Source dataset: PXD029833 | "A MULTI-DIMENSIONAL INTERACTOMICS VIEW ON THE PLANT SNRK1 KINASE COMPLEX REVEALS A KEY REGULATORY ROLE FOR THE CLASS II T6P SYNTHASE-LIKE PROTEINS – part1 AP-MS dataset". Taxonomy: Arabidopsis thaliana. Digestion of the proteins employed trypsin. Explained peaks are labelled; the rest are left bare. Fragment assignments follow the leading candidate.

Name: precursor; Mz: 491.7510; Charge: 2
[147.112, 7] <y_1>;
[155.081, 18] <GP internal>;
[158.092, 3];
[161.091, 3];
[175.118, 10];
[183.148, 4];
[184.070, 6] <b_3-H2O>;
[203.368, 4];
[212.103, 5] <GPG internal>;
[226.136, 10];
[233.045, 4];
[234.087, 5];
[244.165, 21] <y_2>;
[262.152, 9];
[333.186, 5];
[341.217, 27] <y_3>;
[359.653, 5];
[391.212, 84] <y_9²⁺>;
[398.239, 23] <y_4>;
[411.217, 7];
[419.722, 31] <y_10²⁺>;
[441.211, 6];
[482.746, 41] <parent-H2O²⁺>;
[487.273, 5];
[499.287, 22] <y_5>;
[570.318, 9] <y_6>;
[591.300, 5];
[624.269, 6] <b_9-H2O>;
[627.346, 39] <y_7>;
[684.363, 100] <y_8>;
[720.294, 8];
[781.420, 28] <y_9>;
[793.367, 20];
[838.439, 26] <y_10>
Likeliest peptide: GSGPGGATGPPK
P(correct): 0.99
Not ruled out: none found
Modifications: none
Formula: C41H67N13O15
Monoisotopic mass: 981.4880 Da
Mass error: -0.5 ppm
Share of listed intensity explained: 82%
Bonds covered: 10 of 11
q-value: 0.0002
Measured neutral mass: 981.487 Da
Order taken from the database: G1-S2